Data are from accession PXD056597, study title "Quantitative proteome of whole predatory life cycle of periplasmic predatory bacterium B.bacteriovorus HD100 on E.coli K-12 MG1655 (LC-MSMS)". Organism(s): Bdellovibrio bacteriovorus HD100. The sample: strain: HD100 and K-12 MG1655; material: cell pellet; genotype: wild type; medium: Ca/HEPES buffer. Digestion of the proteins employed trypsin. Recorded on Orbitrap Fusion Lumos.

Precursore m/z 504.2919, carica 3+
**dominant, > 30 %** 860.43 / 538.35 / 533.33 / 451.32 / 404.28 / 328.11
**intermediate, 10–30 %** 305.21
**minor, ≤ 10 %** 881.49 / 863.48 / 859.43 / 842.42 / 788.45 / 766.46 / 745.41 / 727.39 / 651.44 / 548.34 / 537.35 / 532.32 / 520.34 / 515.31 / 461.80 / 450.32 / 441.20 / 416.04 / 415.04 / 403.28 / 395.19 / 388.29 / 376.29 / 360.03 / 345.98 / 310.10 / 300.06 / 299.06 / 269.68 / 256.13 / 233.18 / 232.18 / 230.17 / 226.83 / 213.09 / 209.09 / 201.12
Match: [TMTpro]-VEPDDLSK[TMTpro]
ID confidence: 99%
Precursor error: +0.2 ppm
Share of listed intensity explained: 85%
Bond coverage: 7 of 7
From protein: ATP-dependent Clp protease ATP-binding subunit ClpX (clpX, Q6MH12)
Measured neutral mass: 1509.854 Da
Stretches of unproven order: none
Explained peaks: 538.35 y2, 533.33 b2, 860.43 b5, 451.32 y1, 404.28 b1, 328.11 int(PDD), 305.21 cleaved tag, 213.09 int(PD), 745.41 b4, 376.29 a1, 651.44 y3, 201.12 int(LS), 842.42 b5-H2O, 269.68 y2^2+, 520.34 y2-H2O, 766.46 y4, 727.39 b4-H2O, 515.31 b2-H2O, 881.49 y5, 863.48 y5-H2O, 441.20 int(PDDL)